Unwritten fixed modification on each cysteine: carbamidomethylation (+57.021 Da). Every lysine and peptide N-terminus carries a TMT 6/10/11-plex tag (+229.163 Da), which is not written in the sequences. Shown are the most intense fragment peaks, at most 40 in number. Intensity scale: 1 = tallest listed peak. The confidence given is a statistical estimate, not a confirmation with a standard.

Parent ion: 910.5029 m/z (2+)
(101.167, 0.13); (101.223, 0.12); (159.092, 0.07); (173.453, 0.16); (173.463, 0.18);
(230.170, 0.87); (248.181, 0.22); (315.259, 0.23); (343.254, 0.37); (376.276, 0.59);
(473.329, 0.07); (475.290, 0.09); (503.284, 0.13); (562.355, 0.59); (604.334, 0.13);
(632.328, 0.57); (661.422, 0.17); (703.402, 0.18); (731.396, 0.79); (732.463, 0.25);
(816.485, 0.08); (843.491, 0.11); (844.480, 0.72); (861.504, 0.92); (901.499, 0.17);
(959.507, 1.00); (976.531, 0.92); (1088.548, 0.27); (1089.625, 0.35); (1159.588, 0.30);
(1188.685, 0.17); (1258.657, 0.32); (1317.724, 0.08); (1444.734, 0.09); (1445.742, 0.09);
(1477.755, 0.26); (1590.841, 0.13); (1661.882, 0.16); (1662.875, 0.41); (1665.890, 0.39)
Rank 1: ICEVIN(deam)EAVWK, 99%
PTMs: deamidation on N6
Formula: C77[13C]8H136N16[15N]2O23S
Theoretical neutral mass: 1818.9956 Da
Error: -2.4 ppm
Bond coverage: 10 of 10
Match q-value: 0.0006
Protein: Tripeptidyl-peptidase 2 (TPP2, P29144)
Position in protein: 341-351
Species: Homo sapiens
Precursor neutral mass: 1818.991 Da
Fragment assignments: immonium W 159.092, intact tag 230.170, a1+ 315.259, b1+ 343.254, y1+ 376.276, a2+ 475.290, b2+ 503.284, y2+ 562.355, a3+ 604.334, b3+ 632.328, y3+ 661.422, a4+ 703.402, b4+ 731.396, y4+ 732.463, a5+ 816.485, y5-H2O+ 843.491, b5+ 844.480, y5+ 861.504, precursor-H2O++ 901.499, b6+ 959.507, y6+ 976.531, b7+ 1088.548, b8+ 1159.588, y8+ 1188.685, b9+ 1258.657, y9+ 1317.724, b10+ 1444.734, b10+ isotope 1445.742, y10+ 1477.755

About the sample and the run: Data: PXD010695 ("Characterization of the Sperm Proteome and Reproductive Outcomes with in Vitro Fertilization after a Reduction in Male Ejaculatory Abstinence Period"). organism=Homo sapiens. Experimental condition: material: sperm from semen; clinical group: normal. Digestion protease: trypsin. Peptides were fragmented with HCD and the spectra were recorded on Orbitrap Fusion.